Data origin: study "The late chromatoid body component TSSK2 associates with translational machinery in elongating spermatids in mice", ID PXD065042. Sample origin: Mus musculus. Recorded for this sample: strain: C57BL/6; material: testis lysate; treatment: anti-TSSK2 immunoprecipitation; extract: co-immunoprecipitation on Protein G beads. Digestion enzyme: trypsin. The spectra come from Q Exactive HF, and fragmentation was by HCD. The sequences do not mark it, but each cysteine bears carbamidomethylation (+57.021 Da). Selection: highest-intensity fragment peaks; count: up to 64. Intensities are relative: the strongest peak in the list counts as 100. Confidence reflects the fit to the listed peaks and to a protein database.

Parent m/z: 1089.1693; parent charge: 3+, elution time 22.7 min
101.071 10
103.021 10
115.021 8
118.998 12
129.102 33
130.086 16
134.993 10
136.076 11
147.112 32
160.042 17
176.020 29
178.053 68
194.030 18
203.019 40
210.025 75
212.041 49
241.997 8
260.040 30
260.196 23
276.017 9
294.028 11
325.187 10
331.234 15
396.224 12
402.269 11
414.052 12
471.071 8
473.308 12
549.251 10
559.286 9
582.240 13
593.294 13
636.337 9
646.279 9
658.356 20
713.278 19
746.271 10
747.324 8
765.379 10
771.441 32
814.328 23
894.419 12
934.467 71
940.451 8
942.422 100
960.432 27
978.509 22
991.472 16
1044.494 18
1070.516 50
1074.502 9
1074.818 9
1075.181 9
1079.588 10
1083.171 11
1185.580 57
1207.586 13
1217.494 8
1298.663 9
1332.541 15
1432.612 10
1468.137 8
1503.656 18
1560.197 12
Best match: SSGREETPVTPFEESTEEEREQEEAAALK
Assignment confidence: probable
Not ruled out: none in contention
Molecular formula: C135H213N37O57
Calculated monoisotopic mass: 3264.4906 Da
Precursor mass error: -1.4 ppm
Explained intensity: 19%
Cleavages seen: 8 of 28
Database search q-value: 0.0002
From protein: Sperm surface protein Sp17 (Spa17, Q62252)
Fragment matches:
m/z 101.071: imm. Q
m/z 129.102: y1-H2O
m/z 130.086: y1-NH3
m/z 147.112: y1
m/z 260.196: y2
m/z 331.234: y3
m/z 402.269: y4
m/z 473.308: y5
m/z 646.279: b6
m/z 747.324: b7
m/z 1044.494: b10
m/z 1083.171: precursor-H2O+++
m/z 1432.612: b25++
m/z 1468.137: b26++
m/z 1503.656: b27++
m/z 1560.197: b28++